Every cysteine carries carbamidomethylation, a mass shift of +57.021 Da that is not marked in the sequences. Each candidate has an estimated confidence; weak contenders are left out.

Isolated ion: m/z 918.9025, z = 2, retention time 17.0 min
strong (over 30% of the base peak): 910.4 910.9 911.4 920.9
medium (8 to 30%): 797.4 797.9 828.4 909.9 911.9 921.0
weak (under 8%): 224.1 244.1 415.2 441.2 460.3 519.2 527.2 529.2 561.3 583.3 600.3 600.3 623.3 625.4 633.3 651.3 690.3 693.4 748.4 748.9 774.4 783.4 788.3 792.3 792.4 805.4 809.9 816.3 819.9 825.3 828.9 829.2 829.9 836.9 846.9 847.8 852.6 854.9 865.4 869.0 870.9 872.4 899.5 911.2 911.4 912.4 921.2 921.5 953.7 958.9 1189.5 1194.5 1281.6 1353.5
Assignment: QDLKDHMREAGDVCY - confident
Calculated mass: 1835.7931 Da | Bond coverage: 6 of 14 | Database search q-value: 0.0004
Identified fragments: 909.9 [prec-H2O++], 797.4 [y13++], 828.4 [b14++], 600.3 [b5+], 854.9 [y14++], 1281.6 [b11+], 441.2 [y3+], 583.3 [b5-NH3+], 244.1 [b2+]

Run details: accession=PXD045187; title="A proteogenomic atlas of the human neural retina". The sample material stems from Homo sapiens. Sample details: material: neural retina; clinical group: healthy (no visual impairment). The proteins were cleaved with chymotrypsin. Instrument used: timsTOF Pro 2. MS2 resolution: low (0.5 m/z tolerance).